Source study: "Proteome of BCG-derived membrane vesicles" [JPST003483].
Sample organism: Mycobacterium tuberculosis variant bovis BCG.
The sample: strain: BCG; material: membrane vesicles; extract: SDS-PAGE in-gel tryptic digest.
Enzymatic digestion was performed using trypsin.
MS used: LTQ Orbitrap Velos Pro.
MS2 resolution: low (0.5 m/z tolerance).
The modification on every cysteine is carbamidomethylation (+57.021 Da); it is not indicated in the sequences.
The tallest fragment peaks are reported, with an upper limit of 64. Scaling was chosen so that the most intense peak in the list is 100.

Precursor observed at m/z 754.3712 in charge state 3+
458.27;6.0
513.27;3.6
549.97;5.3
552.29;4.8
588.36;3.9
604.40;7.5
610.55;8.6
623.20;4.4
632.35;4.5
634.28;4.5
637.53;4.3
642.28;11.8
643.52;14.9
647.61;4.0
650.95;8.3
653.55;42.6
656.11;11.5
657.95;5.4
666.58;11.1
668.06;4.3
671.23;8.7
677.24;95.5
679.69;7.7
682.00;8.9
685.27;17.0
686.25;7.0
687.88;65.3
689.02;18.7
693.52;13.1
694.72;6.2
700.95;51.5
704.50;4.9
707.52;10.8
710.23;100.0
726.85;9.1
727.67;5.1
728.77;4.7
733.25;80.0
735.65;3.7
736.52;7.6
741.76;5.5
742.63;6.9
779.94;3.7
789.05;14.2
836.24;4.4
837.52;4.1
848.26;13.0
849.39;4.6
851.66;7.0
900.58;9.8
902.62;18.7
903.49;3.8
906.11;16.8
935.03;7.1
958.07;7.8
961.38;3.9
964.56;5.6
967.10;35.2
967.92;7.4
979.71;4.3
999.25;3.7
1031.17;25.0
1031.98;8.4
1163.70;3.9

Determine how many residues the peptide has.
It contains 20 residues.

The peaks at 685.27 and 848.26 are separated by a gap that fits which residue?
The two peaks differ by 162.99; this matches tyrosine (Y), residue mass 163.06.

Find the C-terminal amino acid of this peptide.
Aspartate, D.

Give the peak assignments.
y5 at 588.36, y6 at 685.27, y7 at 848.26, y8 at 961.38, y11 2+ at 657.95, y12 2+ at 693.52, y16 2+ at 902.62, y17 2+ at 967.10, y18 2+ at 1031.17, y18 3+ at 687.88, b4 at 458.27, b11 at 1163.70, b12 2+ at 650.95, b13 2+ at 707.52, b14 2+ at 789.05, b15 2+ at 837.52, b16 2+ at 906.11, b17 2+ at 979.71, b17 3+ at 653.55, b18 3+ at 677.24, b19 3+ at 710.23, b12-NH3 2+ or b12-H2O 2+ at 642.28, y6 isotope at 686.25, y7 isotope at 849.39

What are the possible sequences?
SIKETFVAATDHIYPHM[Oxidation]AVD (confident)

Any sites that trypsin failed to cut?
Yes, 1; the enzyme did not cut after K3.

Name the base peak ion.
m/z 710.23 corresponds to b19 3+, i.e. the first 19 residues (SIKETFVAATDHIYPHMAV), charge 3+.